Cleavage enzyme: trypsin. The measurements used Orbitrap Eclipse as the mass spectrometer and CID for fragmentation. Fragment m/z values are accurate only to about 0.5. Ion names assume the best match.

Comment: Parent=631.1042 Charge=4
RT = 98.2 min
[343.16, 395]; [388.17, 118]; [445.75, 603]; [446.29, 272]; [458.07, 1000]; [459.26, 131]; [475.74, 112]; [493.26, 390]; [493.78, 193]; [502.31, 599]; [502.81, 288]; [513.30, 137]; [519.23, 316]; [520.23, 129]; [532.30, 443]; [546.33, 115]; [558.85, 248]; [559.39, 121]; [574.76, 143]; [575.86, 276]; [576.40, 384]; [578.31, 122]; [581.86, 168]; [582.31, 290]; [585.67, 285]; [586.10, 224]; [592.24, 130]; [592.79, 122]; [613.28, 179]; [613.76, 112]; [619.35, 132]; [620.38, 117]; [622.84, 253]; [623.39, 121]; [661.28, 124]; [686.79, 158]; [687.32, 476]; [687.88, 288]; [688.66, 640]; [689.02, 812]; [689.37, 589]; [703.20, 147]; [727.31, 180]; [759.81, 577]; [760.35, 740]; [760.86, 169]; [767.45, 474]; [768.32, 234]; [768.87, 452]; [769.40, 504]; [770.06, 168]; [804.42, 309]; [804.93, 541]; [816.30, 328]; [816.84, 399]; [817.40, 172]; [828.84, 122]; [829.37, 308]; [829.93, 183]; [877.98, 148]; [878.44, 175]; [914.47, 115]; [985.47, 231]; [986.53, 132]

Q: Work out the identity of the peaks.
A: 343.16 is y3; 458.07 is y4; 622.84 is y8^2+; 687.32 is y9^2+; 769.40 is y10^2+; 804.93 is y11^2+; 877.98 is y12^2+; 767.45 is b4; 914.47 is b5; 985.47 is b6; 759.81 is b10^2+; 816.84 is b11^2+; 592.24 is a3; 459.26 is y4 13C; 768.32 is b4 13C; 986.53 is b6 13C

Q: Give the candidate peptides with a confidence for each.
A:
1. (+304.21)-LDSFFAYEQLLK(+304.21)DPAR - 99%